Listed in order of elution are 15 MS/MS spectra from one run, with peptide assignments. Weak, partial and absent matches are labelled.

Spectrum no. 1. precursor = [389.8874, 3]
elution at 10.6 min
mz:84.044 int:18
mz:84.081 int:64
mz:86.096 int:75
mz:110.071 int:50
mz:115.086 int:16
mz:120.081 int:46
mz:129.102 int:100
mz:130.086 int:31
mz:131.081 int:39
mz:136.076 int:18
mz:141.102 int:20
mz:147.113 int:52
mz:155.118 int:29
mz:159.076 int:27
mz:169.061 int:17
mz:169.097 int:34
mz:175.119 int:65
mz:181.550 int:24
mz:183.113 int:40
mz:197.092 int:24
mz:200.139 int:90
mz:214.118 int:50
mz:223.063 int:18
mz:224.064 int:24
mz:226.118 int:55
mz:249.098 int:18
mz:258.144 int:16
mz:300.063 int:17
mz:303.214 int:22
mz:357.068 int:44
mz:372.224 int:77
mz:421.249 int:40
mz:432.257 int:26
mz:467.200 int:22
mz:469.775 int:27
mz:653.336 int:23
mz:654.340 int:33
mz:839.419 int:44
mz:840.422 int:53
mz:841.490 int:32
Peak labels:
175.12 y1
84.08 Imm-K-NH3
421.25 y6²⁺
131.08 a2
841.49 y6
159.08 b2
469.78 y7²⁺
303.21 y2
84.04 Imm-E-H2O
Suggested sequence: SAAPPQEK[+56.0262]KR
ID confidence: 0.80
Neutral mass: 1166.640 Da

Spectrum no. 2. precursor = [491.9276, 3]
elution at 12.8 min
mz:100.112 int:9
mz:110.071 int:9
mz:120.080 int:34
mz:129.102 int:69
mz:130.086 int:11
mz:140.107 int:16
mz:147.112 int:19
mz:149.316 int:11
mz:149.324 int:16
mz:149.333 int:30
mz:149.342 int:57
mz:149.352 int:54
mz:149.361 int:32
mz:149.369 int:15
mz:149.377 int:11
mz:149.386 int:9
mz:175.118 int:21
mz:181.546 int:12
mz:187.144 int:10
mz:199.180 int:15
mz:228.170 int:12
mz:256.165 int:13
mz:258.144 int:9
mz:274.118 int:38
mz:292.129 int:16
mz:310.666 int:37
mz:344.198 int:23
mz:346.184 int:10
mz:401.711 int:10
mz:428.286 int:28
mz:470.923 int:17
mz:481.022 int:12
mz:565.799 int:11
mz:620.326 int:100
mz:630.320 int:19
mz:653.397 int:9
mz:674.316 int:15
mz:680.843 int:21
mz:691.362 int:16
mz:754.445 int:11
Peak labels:
344.20 y5²⁺
680.84 y11²⁺
175.12 y1
630.32 y10²⁺
565.80 y9²⁺
187.14 a2
401.71 y6²⁺
Suggested sequence: ITEAEKN[+0.9840]ERVQR
ID confidence: 0.85
Formula: C60H104N20O23; Theoretical neutral mass: 1472.7583 Da; Mass error: +1.8 ppm; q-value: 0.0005; Protein: Ezrin (EZR, P15311); Residues: 518-529; Taxon: Homo sapiens; Neutral mass: 1472.761 Da

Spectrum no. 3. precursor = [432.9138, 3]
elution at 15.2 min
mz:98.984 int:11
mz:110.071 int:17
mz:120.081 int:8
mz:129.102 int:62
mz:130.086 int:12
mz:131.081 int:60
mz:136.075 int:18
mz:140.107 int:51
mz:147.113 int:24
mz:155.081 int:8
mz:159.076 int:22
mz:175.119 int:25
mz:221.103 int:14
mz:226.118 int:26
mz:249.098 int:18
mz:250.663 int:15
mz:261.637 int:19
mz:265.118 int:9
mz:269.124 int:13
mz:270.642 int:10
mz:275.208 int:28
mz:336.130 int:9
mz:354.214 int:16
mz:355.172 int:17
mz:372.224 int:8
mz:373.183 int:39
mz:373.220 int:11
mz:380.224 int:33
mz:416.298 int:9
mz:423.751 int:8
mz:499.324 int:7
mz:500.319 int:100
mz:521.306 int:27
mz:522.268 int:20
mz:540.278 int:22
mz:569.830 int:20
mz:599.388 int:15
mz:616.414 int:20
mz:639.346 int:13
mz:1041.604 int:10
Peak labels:
500.32 y4
129.10 y1-H2O
131.08 a2
380.22 y11³⁺
275.21 y2
521.31 y10²⁺
226.12 internal APG
147.11 y1
159.08 b2
540.28 internal PGGGSK[+56.0262]
569.83 y11²⁺
354.21 internal PQK
250.66 y4²⁺
599.39 y5
269.12 internal PGGG
130.09 y1-NH3
1041.60 y10
Suggested sequence: SAPGGGSK[+56.0262]VPQKK
ID confidence: 0.80
Neutral mass: 1295.720 Da

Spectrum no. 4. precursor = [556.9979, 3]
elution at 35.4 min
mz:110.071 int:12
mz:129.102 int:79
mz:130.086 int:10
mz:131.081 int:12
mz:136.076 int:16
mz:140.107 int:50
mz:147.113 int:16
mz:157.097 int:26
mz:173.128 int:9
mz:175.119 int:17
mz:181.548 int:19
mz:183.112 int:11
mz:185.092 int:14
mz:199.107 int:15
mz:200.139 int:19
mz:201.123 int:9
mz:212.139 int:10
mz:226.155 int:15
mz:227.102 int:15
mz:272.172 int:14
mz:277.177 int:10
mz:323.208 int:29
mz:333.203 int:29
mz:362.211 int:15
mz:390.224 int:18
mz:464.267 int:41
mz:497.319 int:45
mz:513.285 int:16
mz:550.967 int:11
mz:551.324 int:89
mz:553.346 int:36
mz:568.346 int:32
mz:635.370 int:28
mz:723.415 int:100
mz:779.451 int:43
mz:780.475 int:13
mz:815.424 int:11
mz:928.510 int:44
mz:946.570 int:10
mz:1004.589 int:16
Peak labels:
551.32 y9²⁺
553.35 y4
568.35 b6
333.20 b7²⁺
323.21 internal PPK
635.37 y11²⁺
390.22 y6²⁺
175.12 y1
1004.59 y8
272.17 y2
183.11 b2-H2O
277.18 y4²⁺
173.13 a2
201.12 b2
Suggested sequence: LSAKPAPPKPEPK[+56.0262]PR
ID confidence: 0.45
Next best: LSAKPAPPK[+56.0262]PEPKPR, probability 0.45
These differ only in where the modification sits.
Protein: High mobility group nucleosome-binding domain-containing protein 3 (HMGN3, Q15651); Residues: 30-44; Taxon: Homo sapiens; Neutral mass: 1667.972 Da

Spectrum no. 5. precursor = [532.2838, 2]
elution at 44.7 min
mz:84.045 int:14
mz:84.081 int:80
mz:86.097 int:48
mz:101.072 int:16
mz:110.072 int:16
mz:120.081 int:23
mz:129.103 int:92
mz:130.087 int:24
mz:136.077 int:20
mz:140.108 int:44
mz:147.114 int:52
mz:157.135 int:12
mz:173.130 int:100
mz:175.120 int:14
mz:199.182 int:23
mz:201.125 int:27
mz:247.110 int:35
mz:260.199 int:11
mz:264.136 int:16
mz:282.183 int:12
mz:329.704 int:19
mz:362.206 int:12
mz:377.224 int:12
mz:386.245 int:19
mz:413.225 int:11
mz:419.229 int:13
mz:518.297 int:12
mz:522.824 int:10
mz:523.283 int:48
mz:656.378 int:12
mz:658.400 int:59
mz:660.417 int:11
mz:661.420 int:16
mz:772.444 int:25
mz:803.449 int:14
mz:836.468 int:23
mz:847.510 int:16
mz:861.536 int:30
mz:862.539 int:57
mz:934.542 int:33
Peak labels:
129.10 y1-H2O
84.08 Imm-K-NH3
658.40 y5
147.11 y1
523.28 p-H2O²⁺
772.44 y6
130.09 y1-NH3
136.08 Imm-Y
329.70 y5²⁺
101.07 a1
264.14 a2
84.05 Imm-Q-NH3
377.22 y3
413.23 internal PK[+56.0262]M
Suggested sequence: QYNPK[+56.0262]MVK
ID confidence: 0.90
Formula: C48H78N12O13S; Theoretical neutral mass: 1062.5532 Da; Mass error: -0.1 ppm; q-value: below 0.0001; Protein: Hypoxanthine-guanine phosphoribosyltransferase (HPRT1, P00492); Residues: 152-159; Taxon: Homo sapiens; Neutral mass: 1062.553 Da

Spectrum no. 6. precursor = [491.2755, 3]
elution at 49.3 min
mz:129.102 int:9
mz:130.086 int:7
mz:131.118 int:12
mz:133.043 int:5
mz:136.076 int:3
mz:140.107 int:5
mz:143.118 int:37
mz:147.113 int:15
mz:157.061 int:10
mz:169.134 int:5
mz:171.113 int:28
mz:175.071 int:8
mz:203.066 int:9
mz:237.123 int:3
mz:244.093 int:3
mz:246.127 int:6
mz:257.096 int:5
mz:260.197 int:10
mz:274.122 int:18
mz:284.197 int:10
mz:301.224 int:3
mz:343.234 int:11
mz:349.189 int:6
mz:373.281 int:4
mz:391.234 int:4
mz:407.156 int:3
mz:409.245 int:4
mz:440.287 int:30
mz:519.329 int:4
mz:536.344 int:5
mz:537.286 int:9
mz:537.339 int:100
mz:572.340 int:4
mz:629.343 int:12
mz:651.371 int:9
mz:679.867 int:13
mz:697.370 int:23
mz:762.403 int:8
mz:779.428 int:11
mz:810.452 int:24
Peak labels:
147.11 y1
679.87 y12²⁺
629.34 y11²⁺
537.29 y10²⁺
129.10 y1-H2O
130.09 y1-NH3
Suggested sequence: LTK[+56.0262]SDRPELTGAK
ID confidence: 0.35
Neutral mass: 1470.805 Da

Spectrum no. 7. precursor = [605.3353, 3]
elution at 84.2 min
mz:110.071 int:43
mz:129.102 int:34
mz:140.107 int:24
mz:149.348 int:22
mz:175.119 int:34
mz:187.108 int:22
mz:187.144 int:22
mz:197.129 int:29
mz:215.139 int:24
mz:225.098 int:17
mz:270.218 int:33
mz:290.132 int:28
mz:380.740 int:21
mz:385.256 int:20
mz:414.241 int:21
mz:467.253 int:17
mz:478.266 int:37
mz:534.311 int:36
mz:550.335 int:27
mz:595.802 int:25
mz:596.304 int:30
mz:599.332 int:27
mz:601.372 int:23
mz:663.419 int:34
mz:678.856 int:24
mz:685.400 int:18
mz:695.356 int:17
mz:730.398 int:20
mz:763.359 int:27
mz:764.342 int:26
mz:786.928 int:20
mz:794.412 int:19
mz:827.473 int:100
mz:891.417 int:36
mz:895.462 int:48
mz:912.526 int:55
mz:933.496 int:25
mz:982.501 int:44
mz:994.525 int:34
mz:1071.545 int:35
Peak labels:
1071.55 y8-H2O
175.12 y1
599.33 p-H2O³⁺
601.37 y4
786.93 y12²⁺
730.40 y5
Suggested sequence: QIILEKEETEELK[+56.0262]R
ID confidence: 0.40
Neutral mass: 1812.984 Da

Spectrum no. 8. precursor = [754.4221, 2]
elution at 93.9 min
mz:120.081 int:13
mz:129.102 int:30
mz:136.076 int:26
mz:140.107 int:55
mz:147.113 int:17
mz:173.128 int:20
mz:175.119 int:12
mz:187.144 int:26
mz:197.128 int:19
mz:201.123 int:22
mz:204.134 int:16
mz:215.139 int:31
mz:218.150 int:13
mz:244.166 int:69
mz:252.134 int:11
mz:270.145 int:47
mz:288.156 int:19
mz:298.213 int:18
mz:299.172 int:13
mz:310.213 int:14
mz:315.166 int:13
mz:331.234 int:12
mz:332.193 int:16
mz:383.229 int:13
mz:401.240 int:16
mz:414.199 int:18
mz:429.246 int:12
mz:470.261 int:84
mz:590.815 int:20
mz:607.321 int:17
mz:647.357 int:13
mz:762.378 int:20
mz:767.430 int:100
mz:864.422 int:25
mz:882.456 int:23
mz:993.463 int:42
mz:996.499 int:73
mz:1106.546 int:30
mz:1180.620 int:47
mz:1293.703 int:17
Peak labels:
767.43 y7
470.26 y4
996.50 y9
244.17 y2
1180.62 y10
215.14 b2
129.10 y1-H2O
187.14 a2
882.46 y8
201.12 internal SL
173.13 internal SL-CO
590.82 y10²⁺
197.13 b2-H2O
414.20 internal K[+56.0262]ND
298.21 internal IK[+56.0262]
1293.70 y11
147.11 y1
310.21 b3-H2O
299.17 internal K[+56.0262]N
647.36 y11²⁺
Suggested sequence: ITIK[+56.0262]NDPSLPEPK
ID confidence: 0.90
Formula: C68H114N16O22; Theoretical neutral mass: 1506.8294 Da; Mass error: +0.2 ppm; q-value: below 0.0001; Protein: Asparagine--tRNA ligase, cytoplasmic (NARS1, O43776); Residues: 101-113; Taxon: Homo sapiens; Neutral mass: 1506.830 Da

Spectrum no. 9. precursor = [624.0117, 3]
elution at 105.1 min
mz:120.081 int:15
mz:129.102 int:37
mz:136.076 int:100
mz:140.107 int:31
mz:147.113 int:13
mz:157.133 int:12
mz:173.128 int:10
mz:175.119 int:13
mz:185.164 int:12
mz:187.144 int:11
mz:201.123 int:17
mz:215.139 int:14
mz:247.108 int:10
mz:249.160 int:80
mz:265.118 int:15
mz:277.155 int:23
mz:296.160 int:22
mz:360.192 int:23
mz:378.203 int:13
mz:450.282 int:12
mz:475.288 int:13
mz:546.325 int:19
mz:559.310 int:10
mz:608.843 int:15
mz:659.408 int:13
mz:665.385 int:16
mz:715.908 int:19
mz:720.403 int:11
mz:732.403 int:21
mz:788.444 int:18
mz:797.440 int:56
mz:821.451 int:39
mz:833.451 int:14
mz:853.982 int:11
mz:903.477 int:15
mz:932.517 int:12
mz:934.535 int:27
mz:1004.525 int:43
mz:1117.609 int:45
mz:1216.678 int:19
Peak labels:
136.08 Imm-Y
249.16 a2
797.44 y13²⁺
1117.61 y9
1004.53 y8
129.10 y1-H2O
360.19 internal LYT-H2O
277.16 b2
1216.68 y10
715.91 y12²⁺
788.44 y6
665.39 y11²⁺
608.84 y10²⁺
903.48 y7
265.12 internal YT
215.14 internal TL
147.11 y1
378.20 internal LYT
475.29 y4
853.98 y14²⁺
187.14 internal TL-CO
559.31 y9²⁺
247.11 internal YT-H2O
Suggested sequence: YLYTLVITDK[+56.0262]EKAEK
ID confidence: 0.85
Formula: C87H140N18O27; Theoretical neutral mass: 1869.0135 Da; Mass error: -0.1 ppm; Protein: Large ribosomal subunit protein eL38 (RPL38, P63173); Residues: 41-55; Taxon: Homo sapiens; Neutral mass: 1869.013 Da

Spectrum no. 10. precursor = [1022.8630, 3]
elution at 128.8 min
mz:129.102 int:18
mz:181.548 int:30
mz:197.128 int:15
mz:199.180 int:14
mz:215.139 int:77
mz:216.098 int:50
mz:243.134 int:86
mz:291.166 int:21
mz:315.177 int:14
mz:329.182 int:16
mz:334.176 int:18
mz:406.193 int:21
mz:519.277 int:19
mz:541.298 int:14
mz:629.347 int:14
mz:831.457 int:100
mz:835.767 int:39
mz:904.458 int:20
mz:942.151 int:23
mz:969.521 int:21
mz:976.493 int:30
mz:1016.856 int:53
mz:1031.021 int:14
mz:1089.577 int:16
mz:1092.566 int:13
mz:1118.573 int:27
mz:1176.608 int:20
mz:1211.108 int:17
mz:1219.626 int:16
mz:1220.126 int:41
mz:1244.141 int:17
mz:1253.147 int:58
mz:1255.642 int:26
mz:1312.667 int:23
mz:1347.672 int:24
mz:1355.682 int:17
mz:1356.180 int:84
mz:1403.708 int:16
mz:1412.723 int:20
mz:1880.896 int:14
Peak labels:
1016.86 p-H2O³⁺
216.10 b2
129.10 y1-H2O
1244.14 y22-NH3²⁺
329.18 b3
1092.57 y9
Suggested sequence: SQIFSTASDNQPTVTIK[+57.0215]VYEGERPLTK
ID confidence: 0.25
Neutral mass: 3065.567 Da

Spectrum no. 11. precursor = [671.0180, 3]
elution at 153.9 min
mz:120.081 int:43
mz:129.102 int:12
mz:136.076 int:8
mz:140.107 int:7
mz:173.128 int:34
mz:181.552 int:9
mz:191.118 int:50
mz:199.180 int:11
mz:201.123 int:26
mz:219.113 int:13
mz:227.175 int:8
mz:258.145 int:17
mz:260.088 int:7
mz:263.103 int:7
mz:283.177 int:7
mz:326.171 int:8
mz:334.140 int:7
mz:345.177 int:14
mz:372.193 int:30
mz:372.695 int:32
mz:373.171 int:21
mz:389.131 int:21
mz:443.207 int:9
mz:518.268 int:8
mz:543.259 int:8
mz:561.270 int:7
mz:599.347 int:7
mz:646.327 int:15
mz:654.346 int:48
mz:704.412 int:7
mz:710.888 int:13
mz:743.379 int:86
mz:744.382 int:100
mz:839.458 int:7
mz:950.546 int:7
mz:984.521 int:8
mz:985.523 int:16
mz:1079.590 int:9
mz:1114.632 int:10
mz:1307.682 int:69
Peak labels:
1307.68 y10
191.12 a2
654.35 y10²⁺
120.08 Imm-F
373.17 internal DSGI
258.15 internal SGI
219.11 b2
710.89 y11²⁺
129.10 y1-H2O
1079.59 y8
704.41 y5
839.46 y14²⁺
950.55 y7
260.09 internal DSG
334.14 b3
Suggested sequence: AFDSGIIPMEFVNKMK[+56.0262]K
ID confidence: 0.20
Next best: AFDSGIIPMEFVNK[+56.0262]MKK, probability 0.15
These differ only in where the modification sits.
Neutral mass: 2010.032 Da

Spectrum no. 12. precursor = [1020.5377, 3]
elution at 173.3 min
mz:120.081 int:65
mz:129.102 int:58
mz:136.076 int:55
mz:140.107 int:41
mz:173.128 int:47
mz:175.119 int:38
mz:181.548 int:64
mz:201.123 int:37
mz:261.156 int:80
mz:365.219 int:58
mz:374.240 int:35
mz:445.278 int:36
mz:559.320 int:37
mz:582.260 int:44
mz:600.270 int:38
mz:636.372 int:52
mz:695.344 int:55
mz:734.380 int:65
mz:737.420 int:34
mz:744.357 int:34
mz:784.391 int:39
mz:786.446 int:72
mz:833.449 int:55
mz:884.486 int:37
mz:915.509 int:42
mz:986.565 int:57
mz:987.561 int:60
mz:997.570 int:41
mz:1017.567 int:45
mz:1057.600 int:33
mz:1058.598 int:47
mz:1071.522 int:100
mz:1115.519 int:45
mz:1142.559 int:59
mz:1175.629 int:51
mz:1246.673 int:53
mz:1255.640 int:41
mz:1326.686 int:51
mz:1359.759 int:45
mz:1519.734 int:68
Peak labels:
734.38 y7
833.45 y8
1246.67 y11
1326.69 b25-H2O²⁺
1359.76 y12
1017.57 y9
175.12 y1
744.36 b14²⁺
Suggested sequence: KLGGTIDDC[+57.0215]ELVEGLVLTQK[+56.0262]VSNSGITR selected as M+1
ID confidence: 0.40
Neutral mass: 3058.591 Da (M+1 peak)

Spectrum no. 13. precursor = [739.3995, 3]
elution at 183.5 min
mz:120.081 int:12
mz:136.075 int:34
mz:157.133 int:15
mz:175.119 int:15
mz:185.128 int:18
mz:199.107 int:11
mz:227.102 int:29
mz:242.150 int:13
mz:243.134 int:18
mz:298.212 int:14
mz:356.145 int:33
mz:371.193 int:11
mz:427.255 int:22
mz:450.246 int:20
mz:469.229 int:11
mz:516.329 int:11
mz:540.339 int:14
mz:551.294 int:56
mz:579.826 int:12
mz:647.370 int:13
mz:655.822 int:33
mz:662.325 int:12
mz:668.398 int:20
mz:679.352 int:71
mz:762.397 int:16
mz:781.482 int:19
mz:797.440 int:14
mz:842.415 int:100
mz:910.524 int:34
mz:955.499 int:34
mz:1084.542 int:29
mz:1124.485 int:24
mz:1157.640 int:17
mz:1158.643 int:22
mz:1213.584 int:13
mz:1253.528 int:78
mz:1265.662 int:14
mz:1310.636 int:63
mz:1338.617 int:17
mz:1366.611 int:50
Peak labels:
1158.64 y10 13C
1157.64 y10
120.08 Imm-F
Suggested sequence: WK[+56.0262]ALFEEVPELLTEAEKK
ID confidence: 0.30
Neutral mass: 2215.177 Da

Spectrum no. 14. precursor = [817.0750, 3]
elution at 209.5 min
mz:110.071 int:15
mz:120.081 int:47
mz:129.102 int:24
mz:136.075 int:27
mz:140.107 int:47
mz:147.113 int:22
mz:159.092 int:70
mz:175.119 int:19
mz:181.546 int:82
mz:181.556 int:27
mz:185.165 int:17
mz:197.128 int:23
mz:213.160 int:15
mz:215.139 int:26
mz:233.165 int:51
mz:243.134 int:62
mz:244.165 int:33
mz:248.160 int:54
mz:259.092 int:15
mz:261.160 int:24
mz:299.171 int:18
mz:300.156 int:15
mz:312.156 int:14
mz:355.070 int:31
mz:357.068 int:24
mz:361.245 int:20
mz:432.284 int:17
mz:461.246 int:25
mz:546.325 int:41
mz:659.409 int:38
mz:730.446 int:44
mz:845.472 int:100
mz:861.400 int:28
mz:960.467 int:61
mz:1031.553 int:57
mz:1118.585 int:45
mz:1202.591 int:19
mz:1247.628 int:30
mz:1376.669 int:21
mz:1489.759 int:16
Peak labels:
845.47 y8
159.09 Imm-W
243.13 internal LE
960.47 b9
1031.55 y9
248.16 y2
233.17 a2
120.08 Imm-F
1118.59 y10
730.45 y7
546.33 y5
659.41 y6
1247.63 y11
861.40 b8
215.14 internal IT
129.10 y1-H2O
261.16 b2
197.13 internal PV
147.11 y1
1376.67 y12
361.25 y3
1202.59 b11
299.17 internal ALN
432.28 y4
185.17 internal VL-CO
1489.76 y13
259.09 internal EE
300.16 internal DAL
213.16 internal VL
Suggested sequence: LFN[+0.9840]DSSPVVLEESWDALNAITK
ID confidence: 0.90
Formula: C110H169N25O38; Theoretical neutral mass: 2448.2060 Da; Mass error: -1.2 ppm; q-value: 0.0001; Protein: Stalled ribosome sensor GCN1 (GCN1, Q92616); Residues: 2200-2221; Taxon: Homo sapiens; Neutral mass: 2448.203 Da

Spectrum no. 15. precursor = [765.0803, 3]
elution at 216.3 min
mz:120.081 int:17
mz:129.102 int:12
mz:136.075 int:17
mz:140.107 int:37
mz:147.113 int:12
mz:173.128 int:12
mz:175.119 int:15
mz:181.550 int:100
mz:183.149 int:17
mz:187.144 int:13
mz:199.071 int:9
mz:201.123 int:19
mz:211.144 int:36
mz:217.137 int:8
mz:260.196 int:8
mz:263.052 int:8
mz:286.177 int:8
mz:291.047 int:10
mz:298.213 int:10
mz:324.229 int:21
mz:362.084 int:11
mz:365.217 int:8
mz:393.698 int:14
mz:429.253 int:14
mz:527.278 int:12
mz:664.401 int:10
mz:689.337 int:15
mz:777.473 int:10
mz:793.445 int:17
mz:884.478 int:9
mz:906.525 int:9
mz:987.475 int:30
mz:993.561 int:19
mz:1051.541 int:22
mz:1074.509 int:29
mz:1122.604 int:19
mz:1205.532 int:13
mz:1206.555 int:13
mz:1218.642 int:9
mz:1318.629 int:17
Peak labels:
1122.60 y9
993.56 y8
793.45 y6
136.08 Imm-Y
689.34 b5
429.25 b3
393.70 b6²⁺
187.14 y3²⁺
129.10 y1-H2O
147.11 y1
527.28 b9-H2O²⁺
664.40 y5
906.53 y7
286.18 internal LAT
217.14 a2
260.20 y2
Suggested sequence: MLK[+56.0262]MEPLATVESLEQYLLK selected as M+1
ID confidence: 0.90
Formula: C104H174N22O31S2; Theoretical neutral mass: 2291.2157 Da; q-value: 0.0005; Protein: E3 ubiquitin-protein ligase HECTD1 (HECTD1, Q9ULT8); Residues: 1019-1037; Taxon: Homo sapiens; Neutral mass: 2292.219 Da (M+1 peak)

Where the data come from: The study's record names Escherichia coli and Homo sapiens. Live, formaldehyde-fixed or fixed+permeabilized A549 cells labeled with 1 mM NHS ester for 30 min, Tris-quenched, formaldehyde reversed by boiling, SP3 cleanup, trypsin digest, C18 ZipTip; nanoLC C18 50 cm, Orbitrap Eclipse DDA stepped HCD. Experimental condition: strain: A549; material: cells; treatment: no fixation; dose: 1 mM labeling reagent; time: 30 min labeling; medium: Ham's F-12K with 10% FBS. Proteolysis: trypsin. Instrument: Orbitrap Eclipse (fragmentation by HCD).